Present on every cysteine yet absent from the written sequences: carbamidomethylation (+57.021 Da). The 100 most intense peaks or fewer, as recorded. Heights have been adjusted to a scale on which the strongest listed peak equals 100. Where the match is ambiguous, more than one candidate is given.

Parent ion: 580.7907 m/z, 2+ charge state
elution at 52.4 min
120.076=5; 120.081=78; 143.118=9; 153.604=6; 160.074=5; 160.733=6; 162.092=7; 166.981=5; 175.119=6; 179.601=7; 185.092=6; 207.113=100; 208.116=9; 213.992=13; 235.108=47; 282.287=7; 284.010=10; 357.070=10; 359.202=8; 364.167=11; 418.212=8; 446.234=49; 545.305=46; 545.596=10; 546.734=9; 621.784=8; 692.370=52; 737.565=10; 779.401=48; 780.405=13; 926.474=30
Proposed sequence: SFFSFVSPSR (99%)
Formula: C55H77N13O15; Share of listed intensity explained: 79%; Protein match: E3 ubiquitin-protein ligase CCNB1IP1 (CCNB1IP1, Q9NPC3); Residues: 251-260; Residues whose order the peaks leave open: S1-F2, P8-S9
Annotation: 175.119 y1 | 359.202 y3 | 446.234 y4 | 545.305 y5 | 692.370 y6 | 779.401 y7 | 926.474 y8 | 235.108 b2 | 364.167 b3-H2O | 207.113 a2 | 185.092 int. SP | 120.081 imm. F | 208.116 a2 13C | 780.405 y7 13C

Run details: Species sampled: Homo sapiens. Precursor fragmentation: HCD.